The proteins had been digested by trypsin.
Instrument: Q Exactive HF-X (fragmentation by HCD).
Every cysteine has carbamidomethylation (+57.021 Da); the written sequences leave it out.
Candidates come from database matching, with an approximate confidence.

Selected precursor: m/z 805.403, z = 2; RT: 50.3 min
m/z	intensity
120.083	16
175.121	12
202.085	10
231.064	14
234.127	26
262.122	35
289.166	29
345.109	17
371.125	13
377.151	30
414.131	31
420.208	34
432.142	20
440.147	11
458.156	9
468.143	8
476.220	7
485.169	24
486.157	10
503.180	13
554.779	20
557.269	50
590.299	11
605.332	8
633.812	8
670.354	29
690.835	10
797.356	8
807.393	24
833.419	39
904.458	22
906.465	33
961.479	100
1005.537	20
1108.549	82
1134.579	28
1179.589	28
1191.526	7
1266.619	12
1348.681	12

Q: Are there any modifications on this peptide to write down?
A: No modification to report.

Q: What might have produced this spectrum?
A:
- NFDVEVVSDTVTER (high)

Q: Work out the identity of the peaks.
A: 120.083: F immonium; 175.121: y1; 234.127: a2; 262.122: b2; 377.151: b3; 476.220: b4; 605.332: y5; 807.393: y7; 906.465: y8; 1005.537: y9; 1134.579: y10; 1348.681: y12
Likely co-fragmented peptide: DDNSAFGAYLHMGGR [z=2] - 231.064: b2; 289.166: y3; 345.109: b3; 420.208: y4; 432.142: b4; 503.180: b5; 557.269: y5; 670.354: y6; 833.419: y7; 904.458: y8; 961.479: y9; 1108.549: y10; 1179.589: y11; 1191.526: b11; 1266.619: y12